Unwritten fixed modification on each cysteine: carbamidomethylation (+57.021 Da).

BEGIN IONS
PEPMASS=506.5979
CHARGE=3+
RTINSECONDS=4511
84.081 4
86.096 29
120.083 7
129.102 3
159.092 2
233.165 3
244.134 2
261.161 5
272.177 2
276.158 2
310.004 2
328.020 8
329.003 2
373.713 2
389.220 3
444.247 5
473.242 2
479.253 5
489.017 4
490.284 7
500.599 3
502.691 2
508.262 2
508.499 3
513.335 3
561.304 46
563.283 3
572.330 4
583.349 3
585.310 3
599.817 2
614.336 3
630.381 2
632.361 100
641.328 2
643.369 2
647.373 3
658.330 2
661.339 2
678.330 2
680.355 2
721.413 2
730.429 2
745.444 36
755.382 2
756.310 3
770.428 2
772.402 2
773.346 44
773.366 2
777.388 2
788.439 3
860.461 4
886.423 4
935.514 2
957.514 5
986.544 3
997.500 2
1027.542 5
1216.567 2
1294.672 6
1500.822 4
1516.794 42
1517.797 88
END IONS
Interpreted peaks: y2 +EK 276.16, y4 +TL 490.28, y6 +AA 632.36, y7 +I 745.44, y8 +D 860.46, y9 +P 957.51, b2 +FL 261.16, b6 658.33, b7 +D 773.35, b8 +I 886.42, y1-H2O 129.10, b7-NH3 756.31, a2 233.17, precursor-H2O+++ 500.60, immonium K-NH3 84.08, immonium L/I 86.10, immonium F 120.08
Candidate: FLADNPDIAATLEK
How sure: 99%
Lower-ranked matches: none
Mods: none | Formula: C68H108N16O23 | Intensity explained: 46% | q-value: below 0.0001 | From protein: Protein RecA (recA, C3KDG0) | Location: 307-320 | Organism: Pseudomonas fluorescens | Observed mass: 1516.772 Da | Order taken from the database: F1-L2, A3-N5, T11-L12, E13-K14

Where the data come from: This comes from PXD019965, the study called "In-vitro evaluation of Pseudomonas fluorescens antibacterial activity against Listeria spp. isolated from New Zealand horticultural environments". Derived from Pseudomonas fluorescens. Sample conditions: material: cells; medium: BHI broth; time: 24 h growth; extract: whole-cell lysate, tryptic digest. Protease: trypsin. Instrument: TripleTOF 6600.